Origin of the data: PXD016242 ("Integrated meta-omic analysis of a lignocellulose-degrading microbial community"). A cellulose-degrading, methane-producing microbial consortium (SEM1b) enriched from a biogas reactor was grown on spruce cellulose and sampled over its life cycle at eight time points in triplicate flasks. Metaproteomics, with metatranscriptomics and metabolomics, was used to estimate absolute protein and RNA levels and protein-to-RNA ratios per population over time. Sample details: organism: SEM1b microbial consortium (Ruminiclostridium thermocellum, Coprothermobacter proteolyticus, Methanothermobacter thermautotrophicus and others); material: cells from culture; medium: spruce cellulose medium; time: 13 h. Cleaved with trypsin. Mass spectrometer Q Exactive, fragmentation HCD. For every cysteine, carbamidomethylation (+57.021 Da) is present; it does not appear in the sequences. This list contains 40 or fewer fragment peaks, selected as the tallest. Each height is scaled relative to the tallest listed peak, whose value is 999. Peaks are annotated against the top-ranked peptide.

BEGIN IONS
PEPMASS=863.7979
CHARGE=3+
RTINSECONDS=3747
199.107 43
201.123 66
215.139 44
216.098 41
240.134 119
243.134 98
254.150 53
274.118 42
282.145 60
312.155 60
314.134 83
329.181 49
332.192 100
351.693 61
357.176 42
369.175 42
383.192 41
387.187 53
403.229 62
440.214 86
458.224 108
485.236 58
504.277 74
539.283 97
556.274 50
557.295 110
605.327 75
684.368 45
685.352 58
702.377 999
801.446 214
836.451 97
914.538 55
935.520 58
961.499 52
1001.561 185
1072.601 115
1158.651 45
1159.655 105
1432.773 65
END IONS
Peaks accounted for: 332.19 is y(3) +NAK | 403.23 is y(4) +A | 504.28 is y(5) +T | 605.33 is y(6) +T | 702.38 is y(7) +P | 351.69 is y(7)^2+ | 801.45 is y(8) +V | 914.54 is y(9) +L | 1001.56 is y(10) +S | 1072.60 is y(11) +A | 387.19 is b(4) | 458.22 is b(5) +A | 557.30 is b(6) +V | 201.12 is y(2)-17 | 684.37 is y(7)-18 | 685.35 is y(7)-17 | 240.13 is b(3)-18 | 369.18 is b(4)-18 | 440.21 is b(5)-18 | 539.28 is b(6)-18 | 199.11 is internal PT | 215.14 is internal LT | 216.10 is internal TN | 243.13 is internal LE | 329.18 is internal LTN | 357.18 is internal EAVG | 485.24 is internal PTTAN | 556.27 is internal PTTANA
Interpretation: GSLEAVGGLEYLTNLASLVPTTANAK - 90%
Modifications: none
Molecular formula: C114H189N29O39
Calculated mass: 2588.3697 Da
Mass error: +0.8 ppm
Intensity explained: 81%
Bond coverage: 12 of 25
Protein's organism: Acetivibrio thermocellus
Stretches of unproven order: G1-E4, G7-L15, N24-K26